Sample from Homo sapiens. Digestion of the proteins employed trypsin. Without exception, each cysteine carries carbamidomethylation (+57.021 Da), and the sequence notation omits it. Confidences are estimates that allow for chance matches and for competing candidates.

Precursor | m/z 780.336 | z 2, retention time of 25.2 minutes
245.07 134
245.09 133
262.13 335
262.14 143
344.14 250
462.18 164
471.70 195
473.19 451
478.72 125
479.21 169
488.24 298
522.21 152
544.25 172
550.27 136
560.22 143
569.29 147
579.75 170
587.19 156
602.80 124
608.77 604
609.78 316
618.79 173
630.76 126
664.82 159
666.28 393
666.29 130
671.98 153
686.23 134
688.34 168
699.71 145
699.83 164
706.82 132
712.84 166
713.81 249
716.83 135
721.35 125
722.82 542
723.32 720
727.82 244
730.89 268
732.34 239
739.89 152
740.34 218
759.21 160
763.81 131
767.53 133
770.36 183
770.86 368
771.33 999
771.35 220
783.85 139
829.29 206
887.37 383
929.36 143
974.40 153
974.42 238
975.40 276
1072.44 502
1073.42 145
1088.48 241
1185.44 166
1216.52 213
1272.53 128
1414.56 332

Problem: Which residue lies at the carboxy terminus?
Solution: Lysine, K.

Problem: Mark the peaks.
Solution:
mz,ion
262.14,y2+
344.14,b3+
473.19,b4+
488.24,y4+
544.25,y8++
608.77,y9++
666.28,y10++
713.81,y11-H2O++
722.82,y11++
723.32,y11++ 13C
771.33,precursor-H2O++
887.37,y6+
974.40,y7+
1072.44,b8+
1216.52,y9+

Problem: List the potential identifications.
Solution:
1. DLDELSRY(+79.97)PEDK (prob. 0.99)

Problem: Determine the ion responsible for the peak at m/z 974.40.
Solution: mz=974.40; ion=y7+; description=the last 7 residues (SRYPEDK), charge 1+

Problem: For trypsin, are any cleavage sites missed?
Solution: No cut occurred after R7, so the count is 1.

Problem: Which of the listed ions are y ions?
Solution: y2, y4, y6, y7, y8, y9, y10 and y11.